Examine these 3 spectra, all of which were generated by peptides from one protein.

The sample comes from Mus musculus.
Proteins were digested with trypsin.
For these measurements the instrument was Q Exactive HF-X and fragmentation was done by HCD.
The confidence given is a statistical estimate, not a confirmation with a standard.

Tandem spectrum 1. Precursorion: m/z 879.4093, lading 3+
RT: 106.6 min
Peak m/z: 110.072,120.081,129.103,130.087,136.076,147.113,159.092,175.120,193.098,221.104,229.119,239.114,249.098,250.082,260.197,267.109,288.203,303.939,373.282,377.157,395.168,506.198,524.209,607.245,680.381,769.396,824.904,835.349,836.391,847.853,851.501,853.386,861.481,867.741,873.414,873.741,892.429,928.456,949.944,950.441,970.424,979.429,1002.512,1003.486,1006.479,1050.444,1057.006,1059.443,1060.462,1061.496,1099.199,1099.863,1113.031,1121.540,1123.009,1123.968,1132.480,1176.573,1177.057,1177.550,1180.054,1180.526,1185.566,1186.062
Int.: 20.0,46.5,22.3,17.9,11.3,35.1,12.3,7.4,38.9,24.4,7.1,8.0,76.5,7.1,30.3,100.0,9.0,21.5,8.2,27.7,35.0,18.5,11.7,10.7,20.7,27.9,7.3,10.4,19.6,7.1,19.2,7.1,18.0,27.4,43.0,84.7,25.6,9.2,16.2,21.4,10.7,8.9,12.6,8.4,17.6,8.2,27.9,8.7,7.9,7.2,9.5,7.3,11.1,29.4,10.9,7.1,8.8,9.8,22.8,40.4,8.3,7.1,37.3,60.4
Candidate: EHQETLDMDNPRDFIDC(cam)FLIK 99%
Peaks accounted for:
y1: 147.113
y2: 260.197
y3: 373.282
y5: 680.381
y12++: 769.396
y14++: 892.429
y15++: 949.944
y16++: 1006.479
y17++: 1057.006
y18++: 1121.540
y19++: 1185.566
y20+++: 836.391
b2: 267.109
b3: 395.168
b4: 524.209
b10++: 607.245
b18++: 1132.480
y1-H2O: 129.103
y1-NH3: 130.087
y18-NH3++: 1113.031
y19-NH3++: 1177.057
b2-H2O: 249.098
b3-H2O: 377.157
b4-H2O: 506.198
b7-H2O: 835.349
b18-NH3++: 1123.968
a2: 239.114
p-H2O+++: 873.414
p-NH3+++: 873.741
internal LD: 229.119
Imm-H: 110.072
Imm-F: 120.081
y15++ isotope: 950.441
y19-NH3++ isotope: 1177.550
y19++ isotope: 1186.062

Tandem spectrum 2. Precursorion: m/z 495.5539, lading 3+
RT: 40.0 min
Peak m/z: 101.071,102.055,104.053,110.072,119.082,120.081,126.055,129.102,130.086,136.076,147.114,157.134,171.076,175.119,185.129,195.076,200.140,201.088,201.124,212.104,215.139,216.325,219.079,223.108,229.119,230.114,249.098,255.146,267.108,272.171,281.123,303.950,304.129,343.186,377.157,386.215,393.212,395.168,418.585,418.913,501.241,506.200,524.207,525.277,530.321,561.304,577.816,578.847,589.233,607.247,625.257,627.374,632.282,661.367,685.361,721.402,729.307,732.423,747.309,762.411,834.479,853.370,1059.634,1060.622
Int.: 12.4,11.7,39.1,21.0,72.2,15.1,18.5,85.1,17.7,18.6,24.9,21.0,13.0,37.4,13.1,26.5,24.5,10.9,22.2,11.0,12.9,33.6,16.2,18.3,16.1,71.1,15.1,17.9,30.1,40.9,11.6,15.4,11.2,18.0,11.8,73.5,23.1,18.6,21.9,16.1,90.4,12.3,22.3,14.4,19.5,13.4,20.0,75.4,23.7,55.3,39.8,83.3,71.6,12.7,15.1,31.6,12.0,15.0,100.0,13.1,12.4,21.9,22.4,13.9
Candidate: EHQETLDMDNPR 99%
Peaks accounted for:
y1: 175.119
y2: 272.171
y3: 386.215
y4: 501.241
y5: 632.282
y6: 747.309
b2: 267.108
b3: 395.168
b4: 524.207
b5: 625.257
b7: 853.370
b10++: 607.247
y2-NH3: 255.146
y6-H2O: 729.307
b2-H2O: 249.098
b3-H2O: 377.157
b4-H2O: 506.200
b5-H2O++: 304.129
a1: 102.055
internal LD-CO: 201.124
internal NP: 212.104
internal TL: 215.139
internal LD: 229.119
Imm-Q: 101.071
Imm-M: 104.053
Imm-H: 110.072
Probably co-isolated: TQPPPKLPVGPSHK (3+, m/z 494.95): y1 147.114, b2 230.114, y5 525.277, y7 721.402, y8 834.479, y10 1059.634

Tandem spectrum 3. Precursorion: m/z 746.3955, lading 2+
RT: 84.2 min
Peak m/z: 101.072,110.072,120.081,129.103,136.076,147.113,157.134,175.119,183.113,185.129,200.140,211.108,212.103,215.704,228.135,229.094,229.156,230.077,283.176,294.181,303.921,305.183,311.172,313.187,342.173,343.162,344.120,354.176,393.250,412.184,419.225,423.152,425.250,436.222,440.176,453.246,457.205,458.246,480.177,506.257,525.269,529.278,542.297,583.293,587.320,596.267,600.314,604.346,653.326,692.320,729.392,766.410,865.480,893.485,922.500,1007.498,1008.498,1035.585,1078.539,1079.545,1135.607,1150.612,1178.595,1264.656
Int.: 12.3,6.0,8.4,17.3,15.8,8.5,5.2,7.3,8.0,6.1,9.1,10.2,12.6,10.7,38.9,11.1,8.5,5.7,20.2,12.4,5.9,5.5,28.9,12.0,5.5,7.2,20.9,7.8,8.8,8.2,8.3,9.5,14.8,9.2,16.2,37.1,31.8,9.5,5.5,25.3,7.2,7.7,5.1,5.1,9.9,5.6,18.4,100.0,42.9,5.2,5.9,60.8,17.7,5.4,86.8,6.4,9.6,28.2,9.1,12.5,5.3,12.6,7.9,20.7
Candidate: INNDLGVIFSNGTK 99%
Peaks accounted for:
y1: 147.113
y3: 305.183
y4: 419.225
y5: 506.257
y6: 653.326
y7: 766.410
y8: 865.480
y9: 922.500
y10: 1035.585
y11: 1150.612
y12: 1264.656
b2: 228.135
b3: 342.173
b4: 457.205
y1-H2O: 129.103
b2-NH3: 211.108
b4-NH3: 440.176
a2: 200.140
internal NN: 229.094
internal ND: 230.077
internal NDL: 343.162
internal NND: 344.120
Imm-F: 120.081

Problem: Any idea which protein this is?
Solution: Cytochrome P450 2C55 (Cyp2c55, Q9D816).

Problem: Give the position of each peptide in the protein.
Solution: INNDLGVIFSNGTK (106-119), EHQETLDMDNPR (250-261), EHQETLDMDNPRDFIDCFLIK (250-270).

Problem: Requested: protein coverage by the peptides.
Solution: 7% of the protein: 35 of 490 residues.